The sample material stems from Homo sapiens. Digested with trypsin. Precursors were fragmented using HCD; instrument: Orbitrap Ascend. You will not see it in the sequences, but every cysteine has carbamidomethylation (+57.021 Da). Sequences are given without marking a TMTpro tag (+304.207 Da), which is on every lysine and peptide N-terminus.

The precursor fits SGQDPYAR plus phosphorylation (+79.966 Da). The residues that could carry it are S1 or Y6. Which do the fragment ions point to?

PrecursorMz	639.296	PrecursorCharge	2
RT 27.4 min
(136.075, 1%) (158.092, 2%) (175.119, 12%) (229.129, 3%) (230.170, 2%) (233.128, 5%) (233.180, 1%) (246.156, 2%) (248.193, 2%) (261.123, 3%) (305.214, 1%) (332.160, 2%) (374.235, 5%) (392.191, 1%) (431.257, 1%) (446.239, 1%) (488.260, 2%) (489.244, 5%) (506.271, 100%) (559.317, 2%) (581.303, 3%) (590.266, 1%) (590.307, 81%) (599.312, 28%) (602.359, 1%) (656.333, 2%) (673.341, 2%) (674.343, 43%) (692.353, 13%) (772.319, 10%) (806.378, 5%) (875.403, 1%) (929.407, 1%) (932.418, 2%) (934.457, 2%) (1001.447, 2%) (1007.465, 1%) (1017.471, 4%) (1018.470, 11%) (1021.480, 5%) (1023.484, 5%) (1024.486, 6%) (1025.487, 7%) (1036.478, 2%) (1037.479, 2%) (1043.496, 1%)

The signal assigned to y4 at 506.271, b4 at 772.319 and y7 at 806.378 is compatible with S1 and not with Y6. S1 is the site: S(ph)GQDPYAR.

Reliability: 0.99
Matched peaks: 506.271: y4; 590.307: precursor-98^2; 674.343: b4-98; 175.119: y1; 772.319: b4; 233.128: internal-PY-28; 489.244: y4-17; 806.378: y7; 229.129: y2-17; 261.123: internal-PY; 559.317: b3-98; 246.156: y2; 488.260: y4-18; 332.160: internal-PYA; 934.457: b6-98; 158.092: y1-17; 305.214: whole tag; 392.191: y3-17; 136.075: immonium Y; 431.257: b2-98